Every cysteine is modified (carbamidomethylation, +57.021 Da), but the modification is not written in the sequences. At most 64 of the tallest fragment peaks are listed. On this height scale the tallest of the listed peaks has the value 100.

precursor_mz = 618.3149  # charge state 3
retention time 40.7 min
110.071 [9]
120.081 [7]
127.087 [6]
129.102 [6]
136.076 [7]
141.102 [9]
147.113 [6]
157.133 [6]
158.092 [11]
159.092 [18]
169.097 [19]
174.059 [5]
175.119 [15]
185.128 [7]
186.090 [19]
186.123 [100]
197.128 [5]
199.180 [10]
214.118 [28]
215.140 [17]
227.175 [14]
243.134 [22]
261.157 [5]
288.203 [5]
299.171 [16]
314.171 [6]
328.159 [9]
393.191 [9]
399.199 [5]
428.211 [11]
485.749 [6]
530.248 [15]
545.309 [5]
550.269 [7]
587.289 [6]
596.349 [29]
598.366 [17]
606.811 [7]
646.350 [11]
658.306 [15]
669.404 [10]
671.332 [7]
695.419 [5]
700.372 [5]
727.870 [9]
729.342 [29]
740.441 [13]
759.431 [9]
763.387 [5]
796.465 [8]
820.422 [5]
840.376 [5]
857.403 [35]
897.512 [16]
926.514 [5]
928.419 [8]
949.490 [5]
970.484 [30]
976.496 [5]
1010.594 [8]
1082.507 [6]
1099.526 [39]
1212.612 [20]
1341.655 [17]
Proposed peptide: NVNALEIELQAQHSMR, probability 99%
Elemental formula: C77H129N25O26S
Monoisotopic mass: 1851.9261 Da
Mass error: -1.8 ppm
Intensity explained: 63%
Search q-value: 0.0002
Precursor neutral mass: 1851.923 Da
Stretches of unproven order: N1-V2, S14-M15
Peak identities: 175.119 y(1) | 393.191 y(3) | 530.248 y(4) | 658.306 y(5) | 729.342 y(6) | 857.403 y(7) | 970.484 y(8) | 485.749 y(8)^2 | 1099.526 y(9) | 550.269 y(9)^2 | 1212.612 y(10) | 606.811 y(10)^2 | 1341.655 y(11) | 671.332 y(11)^2 | 727.870 y(12)^2 | 763.387 y(13)^2 | 820.422 y(14)^2 | 214.118 b(2) | 328.159 b(3) | 399.199 b(4) | 158.092 y(1)-NH3 | 840.376 y(7)-NH3 | 1082.507 y(9)-NH3 | 186.123 a(2) | 157.133 int AL-CO | 185.128 int AL | 215.140 int LE-CO | 243.134 int LE | 299.171 int NAL | 314.171 int ALE | 428.211 int NALE | 110.071 immonium H
Probably mixed in: ILITTVPPNLR (2+), giving 227.175 b(2) | 288.203 y(2) | 596.349 y(5) | 695.419 y(6) | 796.465 y(7) | 897.512 y(8) | 1010.594 y(9)

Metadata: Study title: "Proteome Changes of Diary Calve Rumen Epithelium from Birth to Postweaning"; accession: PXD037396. Sample source (organism): Bos taurus. Sample conditions: strain: Holstein; material: rumen epithelium. Proteolytic enzyme: trypsin. Spectra from Q Exactive HF, fragmentation method HCD.